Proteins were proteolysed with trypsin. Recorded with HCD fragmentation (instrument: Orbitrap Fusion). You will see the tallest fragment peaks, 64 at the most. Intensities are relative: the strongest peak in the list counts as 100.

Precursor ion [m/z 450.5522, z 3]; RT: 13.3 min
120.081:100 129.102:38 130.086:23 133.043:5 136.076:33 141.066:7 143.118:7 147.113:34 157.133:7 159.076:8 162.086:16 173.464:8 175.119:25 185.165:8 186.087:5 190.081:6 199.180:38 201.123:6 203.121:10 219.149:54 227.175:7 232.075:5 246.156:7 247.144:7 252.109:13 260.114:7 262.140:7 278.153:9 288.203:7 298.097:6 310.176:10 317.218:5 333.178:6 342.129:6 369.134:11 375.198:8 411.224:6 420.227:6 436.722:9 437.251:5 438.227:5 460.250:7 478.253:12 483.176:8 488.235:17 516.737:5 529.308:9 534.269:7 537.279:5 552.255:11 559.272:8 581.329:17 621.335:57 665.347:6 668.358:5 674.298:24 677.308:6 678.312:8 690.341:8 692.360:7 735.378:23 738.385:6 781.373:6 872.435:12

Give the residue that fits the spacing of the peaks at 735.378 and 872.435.
Difference 137.057, in line with histidine (H) (residue mass 137.059).

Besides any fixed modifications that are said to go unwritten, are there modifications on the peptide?
Yes, this peptide has carbamidomethylation on C4.

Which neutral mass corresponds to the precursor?
Mass (neutral) 1348.635 Da, computed as (m/z − 1.00728) × 3.

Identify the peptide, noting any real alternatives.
{"FVAC[+57.0215]HNPSYVR": "99%"}

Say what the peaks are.
120.081 Imm-F
133.043 Imm-C(cam)
136.076 Imm-Y
175.119 y(1)
219.149 a(2)
232.075 int(AC[+57.0215])
247.144 b(2)
252.109 int(HN)
298.097 int(C[+57.0215]H)
369.134 int(AC[+57.0215]H)
420.227 y(3)-NH3
436.722 y(7)(2+)
437.251 y(3)
483.176 int(AC[+57.0215]HN)
516.737 y(8)(2+)
552.255 y(9)(2+)
621.335 y(5)
735.378 y(6)
872.435 y(7)

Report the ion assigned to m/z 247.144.
Identity of m/z 247.144: b(2) - the first 2 residues (FV), charge 1+.